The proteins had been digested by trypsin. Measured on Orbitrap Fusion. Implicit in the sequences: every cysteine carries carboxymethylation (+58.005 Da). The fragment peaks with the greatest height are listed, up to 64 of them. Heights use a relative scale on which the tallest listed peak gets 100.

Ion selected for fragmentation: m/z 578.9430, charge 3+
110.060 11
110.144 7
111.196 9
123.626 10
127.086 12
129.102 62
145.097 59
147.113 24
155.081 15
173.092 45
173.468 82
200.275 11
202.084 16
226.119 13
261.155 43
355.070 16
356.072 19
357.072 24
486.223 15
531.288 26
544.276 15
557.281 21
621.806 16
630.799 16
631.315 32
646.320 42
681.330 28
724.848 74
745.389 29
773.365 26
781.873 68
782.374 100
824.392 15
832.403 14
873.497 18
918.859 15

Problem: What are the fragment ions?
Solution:
ion	m/z
y(1) +K	147.113
y(2) +N	261.155
y(5) +GNV	531.288
y(6) +D	646.320
y(7) +V	745.389
y(11)++	630.799
y(12)++ +T	681.330
y(13)++ +S	724.848
y(14)++ +N	781.873
y(15)++ +T	832.403
b(2) +AT	173.092
y(1)-H2O	129.102
y(10)-H2O++	557.281
y(11)-H2O++	621.806
y(14)-NH3++	773.365
b(2)-H2O	155.081
a(2)	145.097
int(NS)	202.084
y(14)++ isotope	782.374

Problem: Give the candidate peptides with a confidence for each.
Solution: ATNSTEEEKVDGNVNK
P(correct): 0.99

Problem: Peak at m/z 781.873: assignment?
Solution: The annotation at m/z 781.873 is y(14)++, which stands for the last 14 residues (NSTEEEKVDGNVNK), charge 2+.

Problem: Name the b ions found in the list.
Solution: b2.